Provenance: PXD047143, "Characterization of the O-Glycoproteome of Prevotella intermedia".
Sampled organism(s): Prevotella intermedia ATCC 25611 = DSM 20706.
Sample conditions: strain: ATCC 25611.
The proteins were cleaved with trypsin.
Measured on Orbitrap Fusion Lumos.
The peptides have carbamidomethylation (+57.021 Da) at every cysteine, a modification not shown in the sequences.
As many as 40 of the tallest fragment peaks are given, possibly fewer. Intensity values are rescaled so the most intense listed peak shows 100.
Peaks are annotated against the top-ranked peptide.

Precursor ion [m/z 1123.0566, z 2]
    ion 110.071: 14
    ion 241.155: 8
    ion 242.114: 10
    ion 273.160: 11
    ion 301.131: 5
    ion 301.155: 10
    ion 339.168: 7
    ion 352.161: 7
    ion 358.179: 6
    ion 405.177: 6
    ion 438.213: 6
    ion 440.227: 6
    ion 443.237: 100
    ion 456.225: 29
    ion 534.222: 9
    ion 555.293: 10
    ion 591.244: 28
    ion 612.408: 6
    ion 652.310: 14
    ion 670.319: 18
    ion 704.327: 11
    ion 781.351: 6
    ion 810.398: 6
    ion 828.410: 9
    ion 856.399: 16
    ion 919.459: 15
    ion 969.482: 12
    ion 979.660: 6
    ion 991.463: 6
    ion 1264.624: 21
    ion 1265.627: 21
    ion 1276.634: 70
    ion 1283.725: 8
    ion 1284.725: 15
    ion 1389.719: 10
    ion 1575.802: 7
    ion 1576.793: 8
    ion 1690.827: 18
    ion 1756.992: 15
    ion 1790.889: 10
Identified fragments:
mz,ion
443.237,y4
1276.634,y11
1389.719,y12
1575.802,y13
1690.827,y14
456.225,b3
555.293,b4
670.319,b5
856.399,b6
969.482,b7
301.155,b2-H2O
438.213,b3-H2O
652.310,b5-H2O
828.410,a6
301.131,int YH
352.161,int HVD
110.071,immonium H
1576.793,y13 M+1
Leading candidate: (ac)-LYHVDWIPTMYLIDPNGR
How sure: 35%
Other contenders: none
Neutral mass: 2244.099 Da